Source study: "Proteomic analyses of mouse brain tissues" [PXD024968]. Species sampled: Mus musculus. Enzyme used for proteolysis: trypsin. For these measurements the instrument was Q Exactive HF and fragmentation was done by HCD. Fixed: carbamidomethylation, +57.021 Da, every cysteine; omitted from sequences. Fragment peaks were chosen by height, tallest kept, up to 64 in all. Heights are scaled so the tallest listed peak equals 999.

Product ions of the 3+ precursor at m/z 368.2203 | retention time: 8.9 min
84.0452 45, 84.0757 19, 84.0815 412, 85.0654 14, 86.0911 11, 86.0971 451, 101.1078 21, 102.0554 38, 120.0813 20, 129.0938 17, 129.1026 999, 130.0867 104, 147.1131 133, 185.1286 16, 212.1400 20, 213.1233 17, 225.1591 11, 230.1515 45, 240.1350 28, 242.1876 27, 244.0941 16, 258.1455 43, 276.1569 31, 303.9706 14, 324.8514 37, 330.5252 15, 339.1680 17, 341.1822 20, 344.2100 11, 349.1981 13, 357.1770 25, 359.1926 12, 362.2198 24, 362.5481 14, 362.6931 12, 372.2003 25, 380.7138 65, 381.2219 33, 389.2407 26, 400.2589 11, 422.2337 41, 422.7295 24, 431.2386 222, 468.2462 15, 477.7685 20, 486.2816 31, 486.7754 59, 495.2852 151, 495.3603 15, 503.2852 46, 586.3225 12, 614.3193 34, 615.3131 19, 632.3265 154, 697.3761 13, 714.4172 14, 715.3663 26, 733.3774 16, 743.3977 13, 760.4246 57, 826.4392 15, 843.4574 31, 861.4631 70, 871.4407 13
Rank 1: LKTKENLEK
Est. probability: 99%
Theoretical neutral mass: 1101.6394 Da
Precursor error: -0.3 ppm
Share of listed intensity explained: 90%
Bond coverage: 8 of 8
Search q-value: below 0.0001
Protein: Caveolae-associated protein 1 (Cavin1, O54724)
Protein positions: 259-267
Measured neutral mass: 1101.639 Da
Ions assigned: y1-18 at 129.10 | imm. L/I at 86.10 | imm. K-17 at 84.08 | y7^2+ at 431.24 | y5 at 632.33 | y8^2+ at 495.29 | y1 at 147.11 | y1-17 at 130.09 | y7 at 861.46 | y6^2+ at 380.71 | y8-17^2+ at 486.78 | y6 at 760.42 | y4 at 503.29 | imm. E-18 at 84.05 | internal KT at 230.15 | y2-18 at 258.15 | y7-18^2+ at 422.23 | imm. E at 102.06 | y5-18 at 614.32 | y2 at 276.16 | y8-18^2+ at 486.28 | y7-18 at 843.46 | b2 at 242.19 | y3 at 389.24 | y6-17^2+ at 372.20 | internal ENL at 357.18 | y7-17^2+ at 422.73 | prec-18^3+ at 362.22 | imm. K at 101.11 | internal KT-18 at 212.14 | internal TKE-18 at 341.18 | internal ENL-18 at 339.17 | internal EN at 244.09 | y8^3+ at 330.53 | b6 at 714.42 | prec-17^3+ at 362.55 | b6-17^2+ at 349.20 | y6-17 at 743.40 | internal TKE at 359.19 | b2-17 at 225.16